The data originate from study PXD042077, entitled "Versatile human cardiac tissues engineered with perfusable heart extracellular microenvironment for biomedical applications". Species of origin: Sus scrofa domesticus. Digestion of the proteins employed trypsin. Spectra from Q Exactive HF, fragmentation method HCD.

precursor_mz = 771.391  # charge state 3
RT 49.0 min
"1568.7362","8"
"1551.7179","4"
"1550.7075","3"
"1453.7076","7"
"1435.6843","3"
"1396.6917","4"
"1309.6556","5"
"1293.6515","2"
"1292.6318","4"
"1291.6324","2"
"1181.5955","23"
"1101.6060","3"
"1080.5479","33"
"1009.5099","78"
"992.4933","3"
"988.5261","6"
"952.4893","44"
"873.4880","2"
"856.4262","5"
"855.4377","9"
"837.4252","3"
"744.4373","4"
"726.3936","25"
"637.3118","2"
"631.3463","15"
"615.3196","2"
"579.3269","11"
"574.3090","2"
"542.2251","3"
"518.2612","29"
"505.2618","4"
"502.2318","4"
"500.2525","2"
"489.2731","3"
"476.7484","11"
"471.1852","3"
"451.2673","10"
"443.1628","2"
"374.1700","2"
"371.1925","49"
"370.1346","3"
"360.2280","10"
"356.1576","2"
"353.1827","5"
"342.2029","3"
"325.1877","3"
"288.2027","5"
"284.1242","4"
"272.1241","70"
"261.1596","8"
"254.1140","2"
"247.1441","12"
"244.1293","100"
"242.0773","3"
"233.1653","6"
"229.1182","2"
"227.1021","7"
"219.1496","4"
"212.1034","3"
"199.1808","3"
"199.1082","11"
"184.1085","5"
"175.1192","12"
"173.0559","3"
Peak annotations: 175.1192 [y(1) +R], 288.2027 [y(2) +I], 451.2673 [y(3) +Y], 579.3269 [y(4) +Q], 726.3936 [y(5) +F], 855.4377 [y(6) +E], 952.4893 [y(7) +P], 476.7484 [y(7)(2+)], 1009.5099 [y(8) +G], 505.2618 [y(8)(2+)], 1080.5479 [y(9) +A], 1181.5955 [y(10) +T], 1309.6556 [y(11) +Q], 1396.6917 [y(12) +S], 1453.7076 [y(13) +G], 1568.7362 [y(14) +D], 173.0559 [b(1) +(+57.02)-D], 272.1241 [b(2) +V], 371.1925 [b(3) +V], 518.2612 [b(4) +F], 631.3463 [b(5) +L], 744.4373 [b(6) +I], 837.4252 [y(6)-H2O], 992.4933 [y(8)-NH3], 1292.6318 [y(11)-NH3], 1551.7179 [y(14)-NH3], 254.1140 [b(2)-H2O], 353.1827 [b(3)-H2O], 500.2525 [b(4)-H2O], 244.1293 [a(2)], 199.1082 [int PE-CO], 219.1496 [int VF-CO], 227.1021 [int PE], 229.1182 [int ID], 233.1653 [int FL-CO], 247.1441 [int VF], 261.1596 [int FL], 284.1242 [int GPE], 342.2029 [int LID], 360.2280 [int VFL], 374.1700 [int PEF], 489.2731 [int FLID], 502.2318 [int PEFQ]
Best match: (+57.02)-DVVFLIDGSQTAGPEFQYIR
Match confidence: very likely, 85%
PTMs: carbamidomethylation on the N-terminus
Explained intensity: 91%
Cleavages seen: 19 of 19
Neutral mass: 2311.151 Da